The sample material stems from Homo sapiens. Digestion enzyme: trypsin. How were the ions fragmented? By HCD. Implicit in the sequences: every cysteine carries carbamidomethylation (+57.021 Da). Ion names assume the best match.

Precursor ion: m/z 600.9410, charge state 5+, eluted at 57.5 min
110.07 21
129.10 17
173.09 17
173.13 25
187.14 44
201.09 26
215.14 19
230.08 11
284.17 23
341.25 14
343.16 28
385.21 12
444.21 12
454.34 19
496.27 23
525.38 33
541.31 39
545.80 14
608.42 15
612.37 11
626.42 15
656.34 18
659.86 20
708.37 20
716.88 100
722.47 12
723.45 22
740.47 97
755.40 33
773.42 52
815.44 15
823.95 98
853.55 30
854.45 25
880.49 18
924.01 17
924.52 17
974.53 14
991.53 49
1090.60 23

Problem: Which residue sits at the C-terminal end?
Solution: K, that is, lysine.

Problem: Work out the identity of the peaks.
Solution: 110.07 immonium H, 129.10 y1-H2O, 173.09 internal-AT, 187.14 internal-IT-CO, 201.09 internal-AE, 215.14 internal-IT, 230.08 internal-ND, 341.25 b3, 343.16 internal-IND, 444.21 internal-TIND, 454.34 b4, 496.27 y9^2+, 525.38 b5, 541.31 y5, 545.80 y10^2+, 608.42 b6-H2O, 626.42 b6, 656.34 y6, 659.86 y12^2+, 708.37 y13-NH3^2+, 716.88 y13^2+, 740.47 b7, 755.40 y7, 773.42 y14^2+, 815.44 y15-NH3^2+, 823.95 y15^2+, 853.55 b8, 880.49 y16^2+, 924.01 y17^2+, 974.53 y18^2+, 991.53 y9, 1090.60 y10

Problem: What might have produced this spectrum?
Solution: KIVLATNIAETSITINDIVHVVDSGLHK
Match confidence: 99%

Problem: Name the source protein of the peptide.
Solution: ATP-dependent RNA helicase DHX30 (DHX30, Q7L2E3), residues 726 to 753.

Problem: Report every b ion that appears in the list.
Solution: b3, b4, b5, b6, b7 and b8.

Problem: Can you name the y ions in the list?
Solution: y5, y6, y7, y9, y10, y12, y13, y14, y15, y16, y17 and y18.